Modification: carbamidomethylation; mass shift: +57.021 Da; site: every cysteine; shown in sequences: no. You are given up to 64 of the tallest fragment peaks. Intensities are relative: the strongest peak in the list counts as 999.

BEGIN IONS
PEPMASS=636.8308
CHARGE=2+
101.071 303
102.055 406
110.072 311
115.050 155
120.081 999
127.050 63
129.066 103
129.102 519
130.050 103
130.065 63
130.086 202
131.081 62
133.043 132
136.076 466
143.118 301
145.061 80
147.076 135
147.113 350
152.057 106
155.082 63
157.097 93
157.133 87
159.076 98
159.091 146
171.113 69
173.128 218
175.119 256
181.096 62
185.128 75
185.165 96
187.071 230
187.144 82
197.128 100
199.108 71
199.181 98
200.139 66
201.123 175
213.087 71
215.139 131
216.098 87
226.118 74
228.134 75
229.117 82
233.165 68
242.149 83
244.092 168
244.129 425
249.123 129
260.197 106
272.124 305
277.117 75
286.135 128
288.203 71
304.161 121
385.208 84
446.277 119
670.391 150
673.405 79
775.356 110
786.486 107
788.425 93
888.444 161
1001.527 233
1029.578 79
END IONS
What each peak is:
Q immonium: 101.071
E immonium: 102.055
b2: 115.050
y1-18: 129.102
y1-17: 130.086
y1: 147.113
W immonium: 159.091
a3: 216.098
b3: 244.092
y2: 260.197
y3: 446.277
y5: 673.405
y6: 786.486
y9: 1029.578
Putative IDs:
1) GGEGGELQVWIK (high, 99%)
PTMs: none
Chemical formula: C57H89N15O18
Error: -3.1 ppm
Matched intensity: 27%
Backbone bonds with an ion: 7 of 11
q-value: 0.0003
Protein: Synaptotagmin-like protein 4 (Sytl4, Q9R0Q1)
Position in protein: 524-535
Organism: Mus musculus
Observed mass: 1271.647 Da

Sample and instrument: Sample: Mus musculus. Conditions of this sample: strain: NOD; material: pancreatic islets. The sample was digested using trypsin. Mass spectrometer used: timsTOF. The peak lists were processed by MaxQuant, which moves fragments of known charge to their 1+ m/z.